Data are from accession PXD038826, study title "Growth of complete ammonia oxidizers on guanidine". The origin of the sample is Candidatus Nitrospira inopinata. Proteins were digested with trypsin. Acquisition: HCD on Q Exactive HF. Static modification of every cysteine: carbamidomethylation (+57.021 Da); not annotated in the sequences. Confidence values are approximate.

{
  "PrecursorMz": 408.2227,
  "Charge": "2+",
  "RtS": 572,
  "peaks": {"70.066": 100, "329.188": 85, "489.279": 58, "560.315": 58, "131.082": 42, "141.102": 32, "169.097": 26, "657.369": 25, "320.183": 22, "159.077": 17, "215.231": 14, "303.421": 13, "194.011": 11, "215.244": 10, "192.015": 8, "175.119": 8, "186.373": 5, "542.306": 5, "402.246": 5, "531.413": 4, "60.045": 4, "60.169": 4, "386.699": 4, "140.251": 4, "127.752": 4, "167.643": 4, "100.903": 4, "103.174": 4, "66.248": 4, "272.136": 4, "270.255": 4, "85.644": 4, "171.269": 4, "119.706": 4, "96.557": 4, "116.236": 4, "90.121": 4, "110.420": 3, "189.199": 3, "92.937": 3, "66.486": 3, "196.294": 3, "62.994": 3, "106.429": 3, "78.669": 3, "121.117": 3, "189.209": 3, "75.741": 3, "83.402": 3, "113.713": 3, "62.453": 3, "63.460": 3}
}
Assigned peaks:
m/z 175.119: y1
m/z 402.246: y3
m/z 489.279: y4
m/z 560.315: y5
m/z 657.369: y6
m/z 329.188: y6²⁺
m/z 159.077: b2
m/z 272.136: y2-NH3
m/z 542.306: y5-H2O
m/z 320.183: y6-H2O²⁺
m/z 60.045: a1
m/z 131.082: a2
m/z 141.102: internal AP-CO
m/z 169.097: internal AP
m/z 70.066: P immonium
Matches: {"SAPASINR": "strong, 95%"}
Molecular formula: C33H58N12O12 | Intensity explained: 74% | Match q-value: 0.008 | Protein match: Methylamine utilization protein MauG (ccpA, A0A0S4KVN1) | Protein positions: 140-147 | Protein's organism: Candidatus Nitrospira | Stretches of unproven order: S1-A2, I6-N7